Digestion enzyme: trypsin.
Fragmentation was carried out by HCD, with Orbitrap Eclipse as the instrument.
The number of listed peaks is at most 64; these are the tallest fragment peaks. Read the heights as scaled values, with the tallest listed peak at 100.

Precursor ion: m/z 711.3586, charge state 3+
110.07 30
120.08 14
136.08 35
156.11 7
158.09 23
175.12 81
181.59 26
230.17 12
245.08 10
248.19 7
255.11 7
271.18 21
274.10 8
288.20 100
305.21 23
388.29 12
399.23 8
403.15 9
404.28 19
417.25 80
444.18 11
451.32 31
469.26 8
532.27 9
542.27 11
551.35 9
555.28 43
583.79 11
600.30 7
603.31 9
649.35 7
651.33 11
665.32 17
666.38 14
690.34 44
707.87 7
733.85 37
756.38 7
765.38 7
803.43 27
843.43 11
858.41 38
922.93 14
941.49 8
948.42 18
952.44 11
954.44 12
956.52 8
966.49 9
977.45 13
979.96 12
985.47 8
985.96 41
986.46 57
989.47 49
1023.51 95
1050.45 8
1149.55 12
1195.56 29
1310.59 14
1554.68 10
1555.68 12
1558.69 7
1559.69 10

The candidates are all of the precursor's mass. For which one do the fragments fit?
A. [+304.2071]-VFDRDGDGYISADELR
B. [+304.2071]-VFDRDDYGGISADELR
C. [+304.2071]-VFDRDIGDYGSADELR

A

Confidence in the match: 99%
Peak labels:
175.12  y1
288.20  y2
417.25  y3
532.27  y4
603.31  y5
690.34  y6
803.43  y7
966.49  y8
1023.51  y9
1195.56  y11
1310.59  y12
733.85  y13 2+
404.28  b1
551.35  b2
666.38  b3
469.26  b5 2+
555.28  b7 2+
583.79  b8 2+
665.32  b9 2+
765.38  b11 2+
858.41  b13 2+
922.93  b14 2+
158.09  y1-NH3
271.18  y2-NH3
399.23  y3-H2O
1149.55  b8-NH3
756.38  b11-H2O 2+
245.08  int DE
274.10  int SAD
403.15  int SADE
444.18  int DRDG
120.08  immonium F
136.08  immonium Y
305.21  cleaved tag